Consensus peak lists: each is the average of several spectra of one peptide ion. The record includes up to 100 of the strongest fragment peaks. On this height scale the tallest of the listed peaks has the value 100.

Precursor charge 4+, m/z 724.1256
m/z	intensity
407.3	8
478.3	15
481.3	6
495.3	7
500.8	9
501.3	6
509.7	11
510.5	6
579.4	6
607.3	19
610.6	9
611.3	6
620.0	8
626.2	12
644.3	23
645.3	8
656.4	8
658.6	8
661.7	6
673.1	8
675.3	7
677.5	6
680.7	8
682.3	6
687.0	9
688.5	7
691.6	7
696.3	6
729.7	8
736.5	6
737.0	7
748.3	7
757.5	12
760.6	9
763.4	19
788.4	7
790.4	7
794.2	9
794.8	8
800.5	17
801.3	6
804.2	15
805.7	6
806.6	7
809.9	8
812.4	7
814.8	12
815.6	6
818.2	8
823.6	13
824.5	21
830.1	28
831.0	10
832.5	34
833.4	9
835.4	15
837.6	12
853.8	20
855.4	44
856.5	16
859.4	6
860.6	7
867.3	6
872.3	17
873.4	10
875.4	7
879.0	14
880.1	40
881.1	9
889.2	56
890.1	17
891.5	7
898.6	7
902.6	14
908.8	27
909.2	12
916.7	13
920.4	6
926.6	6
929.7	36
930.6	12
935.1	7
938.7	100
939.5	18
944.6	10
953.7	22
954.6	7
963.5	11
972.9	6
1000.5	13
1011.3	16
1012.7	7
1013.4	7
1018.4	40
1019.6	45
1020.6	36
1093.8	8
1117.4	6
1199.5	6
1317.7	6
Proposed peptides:
* GLSFGGSLIRPEATGYGLVYFTEAM[Oxidation]LK	0.99
Modified residues: oxidation on M25
Molecular formula: C133H205N31O39S
Bond coverage: 10 of 26
Stretches of unproven order: G1-R10, P11-Y16, G17-L18, L26-K27
Peak annotations: 938.7 -> b19(2+), 889.2 -> b18(2+), 855.4 -> y7, 1018.4 -> y8, 929.7 -> b19-H2O(2+), 832.5 -> b9 or b17(2+), 644.3 -> y11(2+), 953.7 -> y17(2+), 607.3 -> y5, 856.5 -> y7 isotope, 804.2 -> b16(2+), 478.3 -> y4, 823.6 -> b17-H2O(2+), 1000.5 -> y8-H2O, 509.7 -> y8(2+), 1093.8 -> b21(2+), 407.3 -> y3, 1317.7 -> b25(2+), 1117.4 -> y9

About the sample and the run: The sample was obtained from Escherichia coli. The fragments were produced by CID. Low-resolution MS/MS; allow 0.5 m/z on fragment masses.